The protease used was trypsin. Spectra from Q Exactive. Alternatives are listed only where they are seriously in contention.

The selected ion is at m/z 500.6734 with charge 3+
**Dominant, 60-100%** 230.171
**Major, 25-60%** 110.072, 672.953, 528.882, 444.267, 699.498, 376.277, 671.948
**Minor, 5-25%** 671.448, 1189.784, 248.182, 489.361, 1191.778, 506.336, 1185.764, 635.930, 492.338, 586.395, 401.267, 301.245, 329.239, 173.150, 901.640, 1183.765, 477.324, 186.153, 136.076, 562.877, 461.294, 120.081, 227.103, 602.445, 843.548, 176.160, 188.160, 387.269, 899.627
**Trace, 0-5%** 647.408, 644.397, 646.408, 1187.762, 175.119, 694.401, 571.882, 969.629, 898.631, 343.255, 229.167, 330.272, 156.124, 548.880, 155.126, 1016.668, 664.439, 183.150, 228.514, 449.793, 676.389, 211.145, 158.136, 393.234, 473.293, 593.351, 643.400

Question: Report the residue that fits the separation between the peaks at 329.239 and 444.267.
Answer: Measured gap 115.028 versus residue mass 115.027: a match to aspartate (D).

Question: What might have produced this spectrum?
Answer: [TMT6plex]-VDK[TMT6plex]PLLK[TMT6plex] - very high, 99%

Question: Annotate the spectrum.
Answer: 230.171 (cleaved tag); 301.245 (a1); 329.239 (b1); 376.277 (y1); 401.267 (b3++); 444.267 (b2); 449.793 (b4++); 489.361 (y2); 506.336 (b5++); 528.882 (y5++); 562.877 (b6++); 586.395 (y6++); 602.445 (y3); 699.498 (y4)